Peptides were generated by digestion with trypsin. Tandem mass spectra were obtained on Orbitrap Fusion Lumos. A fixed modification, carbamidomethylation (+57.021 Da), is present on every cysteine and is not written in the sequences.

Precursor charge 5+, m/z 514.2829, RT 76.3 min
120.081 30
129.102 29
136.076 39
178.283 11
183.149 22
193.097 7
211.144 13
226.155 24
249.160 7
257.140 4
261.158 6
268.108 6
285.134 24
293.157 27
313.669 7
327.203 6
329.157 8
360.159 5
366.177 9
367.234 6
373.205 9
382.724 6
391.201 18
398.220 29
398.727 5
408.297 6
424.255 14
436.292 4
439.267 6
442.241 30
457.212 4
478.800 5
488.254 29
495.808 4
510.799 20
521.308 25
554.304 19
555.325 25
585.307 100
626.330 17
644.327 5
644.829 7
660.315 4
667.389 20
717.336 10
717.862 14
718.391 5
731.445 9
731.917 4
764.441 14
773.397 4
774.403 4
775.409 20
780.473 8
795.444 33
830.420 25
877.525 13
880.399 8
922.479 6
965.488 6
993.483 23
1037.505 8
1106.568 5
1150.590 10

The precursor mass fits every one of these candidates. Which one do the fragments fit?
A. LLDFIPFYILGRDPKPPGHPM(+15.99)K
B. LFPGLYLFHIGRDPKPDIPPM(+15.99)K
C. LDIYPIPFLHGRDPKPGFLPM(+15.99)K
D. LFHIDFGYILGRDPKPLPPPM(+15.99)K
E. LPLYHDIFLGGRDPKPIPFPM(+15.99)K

Choice D (LFHIDFGYILGRDPKPLPPPM(+15.99)K). Ion matches (b and y): 1 for A, 5 for B, 1 for C, 15 for D and 2 for E.

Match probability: 99%
Fragment assignments: 391.20 y3; 488.25 y4; 585.31 y5; 293.16 y5^2; 795.44 y7; 510.80 y9^2; 261.16 b2; 398.22 b3; 626.33 b5; 313.67 b5^2; 773.40 b6; 830.42 b7; 993.48 b8; 1106.57 b9; 774.40 b13^2; 129.10 y1-18; 327.20 y3-64; 424.26 y4-64; 521.31 y5-64; 731.45 y7-64; 478.80 y9-64^2; 965.49 a8; 183.15 internal-PL-28; 211.14 internal-PL; 226.16 internal-PK; 257.14 internal-FH-28; 285.13 internal-FH; 329.16 internal-GRD; 366.18 internal-HID; 436.29 internal-PKPL; 442.24 internal-LGRD; 120.08 F immonium; 136.08 Y immonium